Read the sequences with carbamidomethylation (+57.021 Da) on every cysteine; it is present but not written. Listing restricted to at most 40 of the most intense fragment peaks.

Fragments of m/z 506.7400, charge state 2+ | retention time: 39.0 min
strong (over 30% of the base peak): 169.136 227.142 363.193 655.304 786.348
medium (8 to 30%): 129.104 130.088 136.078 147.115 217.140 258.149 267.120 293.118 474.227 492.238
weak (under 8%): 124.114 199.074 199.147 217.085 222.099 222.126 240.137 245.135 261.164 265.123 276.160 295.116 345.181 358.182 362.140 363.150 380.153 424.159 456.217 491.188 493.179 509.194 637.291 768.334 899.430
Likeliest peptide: (+42.01)-ALMYESEK
Probability: 99%
Calculated monoisotopic mass: 1011.4583 Da
Error: +7.1 ppm
Share of listed intensity explained: 86%
Protein match: Synaptosomal-associated protein 29 (SNAP29, O95721)
Protein positions: 65-72
Organism: Homo sapiens
Measured neutral mass: 1011.465 Da
Order not shown by the fragments: none
Ions assigned:
129.10 → y(1)-H2O
130.09 → y(1)-NH3
136.08 → imm. Y
147.12 → y(1)
199.07 → int ES-H2O
199.15 → a(2)
217.09 → int ES
217.14 → int LM-CO
227.14 → b(2)
245.14 → int LM
258.15 → y(2)-H2O
265.12 → int YE-CO
267.12 → int MY-CO
276.16 → y(2)
293.12 → int YE
295.12 → int MY
345.18 → y(3)-H2O
358.18 → b(3)
362.14 → int YES-H2O
363.19 → y(3)
380.15 → int YES
424.16 → int MYE
474.23 → y(4)-H2O
492.24 → y(4)
509.19 → int YESE
637.29 → y(5)-H2O
655.30 → y(5)
768.33 → y(6)-H2O
786.35 → y(6)
899.43 → y(7)

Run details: The sample analysed here came from Homo sapiens. Tandem mass spectra were obtained by HCD.